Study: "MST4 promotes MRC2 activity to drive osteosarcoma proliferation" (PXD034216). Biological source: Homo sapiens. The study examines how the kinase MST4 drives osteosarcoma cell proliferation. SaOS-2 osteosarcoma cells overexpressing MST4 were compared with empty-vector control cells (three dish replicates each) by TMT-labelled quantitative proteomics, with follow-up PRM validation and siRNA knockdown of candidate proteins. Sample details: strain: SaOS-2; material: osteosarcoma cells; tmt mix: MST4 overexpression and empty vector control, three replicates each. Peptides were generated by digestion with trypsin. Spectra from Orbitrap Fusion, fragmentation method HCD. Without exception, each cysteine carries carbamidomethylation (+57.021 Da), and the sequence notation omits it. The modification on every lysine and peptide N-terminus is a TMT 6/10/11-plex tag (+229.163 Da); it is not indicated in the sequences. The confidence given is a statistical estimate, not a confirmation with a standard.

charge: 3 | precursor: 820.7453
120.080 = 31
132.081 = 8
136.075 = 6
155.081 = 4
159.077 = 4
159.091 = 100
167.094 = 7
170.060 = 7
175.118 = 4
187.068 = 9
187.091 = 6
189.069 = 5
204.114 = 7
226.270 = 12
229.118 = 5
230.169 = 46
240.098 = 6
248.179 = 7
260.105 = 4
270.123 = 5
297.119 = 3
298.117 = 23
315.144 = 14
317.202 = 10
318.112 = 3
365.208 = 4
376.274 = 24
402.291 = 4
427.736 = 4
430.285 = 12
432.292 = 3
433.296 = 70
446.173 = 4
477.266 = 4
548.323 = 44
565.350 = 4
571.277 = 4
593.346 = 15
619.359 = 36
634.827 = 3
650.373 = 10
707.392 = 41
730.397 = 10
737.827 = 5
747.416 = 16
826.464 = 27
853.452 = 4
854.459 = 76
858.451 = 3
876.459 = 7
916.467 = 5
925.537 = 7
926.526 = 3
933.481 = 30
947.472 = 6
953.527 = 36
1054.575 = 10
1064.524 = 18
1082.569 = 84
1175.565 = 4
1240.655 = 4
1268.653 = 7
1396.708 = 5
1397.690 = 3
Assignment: SLYGGFVEWQMGEQADGK
Probability correct: 99%
Molecular formula: C105[13C]8H168N24[15N]2O33S | Theoretical neutral mass: 2459.2197 Da | Mass error: -2.3 ppm | Source protein: Diphosphomevalonate decarboxylase (MVD, P53602) | Residues: 162-179 | Taxon: Homo sapiens
Marked peaks: imm(F) (120.080); imm(Y) (136.075); imm(W) (159.091); int MG (189.069); int VE (229.118); tag ion (230.169); int QM (260.105); int WQ (315.144); b1 (317.202); int MGE (318.112); y5-18^2 (365.208); y1 (376.274); a2 (402.291); b2 (430.285); y2 (433.296); int QMGE (446.173); y3 (548.323); a3 (565.350); b3 (593.346); y4 (619.359); b4 (650.373); b5 (707.392); y5-17 (730.397); y5 (747.416); a6 (826.464); b6 (854.459); y6-18 (858.451); y6 (876.459); a7 (925.537); y7 (933.481); b7 (953.527); a8 (1054.575); y8 (1064.524); b8 (1082.569); a9 (1240.655); b9 (1268.653); b10 (1396.708)